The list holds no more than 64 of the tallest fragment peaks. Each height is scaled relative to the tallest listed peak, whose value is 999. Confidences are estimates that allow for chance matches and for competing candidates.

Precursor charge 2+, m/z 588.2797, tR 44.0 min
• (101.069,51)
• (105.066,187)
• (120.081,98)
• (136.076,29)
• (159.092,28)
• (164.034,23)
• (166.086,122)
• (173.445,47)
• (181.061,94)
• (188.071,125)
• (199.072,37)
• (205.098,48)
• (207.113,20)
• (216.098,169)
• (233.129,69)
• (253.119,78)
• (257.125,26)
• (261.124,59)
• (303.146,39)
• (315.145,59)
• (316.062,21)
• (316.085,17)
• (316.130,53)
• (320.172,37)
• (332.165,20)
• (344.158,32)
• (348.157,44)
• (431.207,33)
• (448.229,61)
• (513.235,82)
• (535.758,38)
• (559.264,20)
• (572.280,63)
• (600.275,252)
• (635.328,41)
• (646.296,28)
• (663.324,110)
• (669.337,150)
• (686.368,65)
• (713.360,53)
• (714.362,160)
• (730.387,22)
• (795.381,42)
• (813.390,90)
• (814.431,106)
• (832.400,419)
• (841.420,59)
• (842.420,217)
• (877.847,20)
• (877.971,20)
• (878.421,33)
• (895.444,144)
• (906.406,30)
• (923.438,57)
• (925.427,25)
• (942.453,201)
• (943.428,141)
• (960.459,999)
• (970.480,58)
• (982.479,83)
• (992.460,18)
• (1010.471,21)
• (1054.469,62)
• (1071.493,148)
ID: SQQYRPYSF
Confidence in the match: very strong
Chemical formula: C54H74N14O16
Calculated mass: 1174.5407 Da
Cleavages seen: 6 of 8
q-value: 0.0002
Protein: Small ribosomal subunit protein uS5m (MRPS5, P82675)
Position in protein: 81-89
Protein's organism: Homo sapiens
Precursor neutral mass: 1174.545 Da
Annotation: 166.086 is y1 +F | 253.119 is y2 +S | 513.235 is y4 +PY | 669.337 is y5 +R | 832.400 is y6 +Y | 960.459 is y7 +Q | 216.098 is b2 +SQ | 344.158 is b3 +Q | 663.324 is b5 +YR | 332.165 is b5^2+ | 923.438 is b7 +PY | 1010.471 is b8 +S | 942.453 is y7-H2O | 943.428 is y7-NH3 | 1071.493 is y8-NH3 | 535.758 is y8-H2O^2+ | 199.072 is b2-NH3 | 646.296 is b5-NH3 | 906.406 is b7-NH3 | 992.460 is b8-H2O | 635.328 is a5 | 895.444 is a7 | 982.479 is a8 | 233.129 is int. PY-CO | 257.125 is int. QQ | 261.124 is int. PY | 320.172 is int. YR | 348.157 is int. PYS | 448.229 is int. QYR | 120.081 is imm(F) | 136.076 is imm(Y)

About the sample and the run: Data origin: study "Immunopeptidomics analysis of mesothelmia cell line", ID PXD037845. The sample is from Homo sapiens. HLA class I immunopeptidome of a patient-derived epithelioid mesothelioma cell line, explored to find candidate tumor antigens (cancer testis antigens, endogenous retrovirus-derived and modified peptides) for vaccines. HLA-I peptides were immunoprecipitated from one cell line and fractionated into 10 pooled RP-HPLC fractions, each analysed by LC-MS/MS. Protease digestion: not performed. The mass spectrometer was Orbitrap Fusion.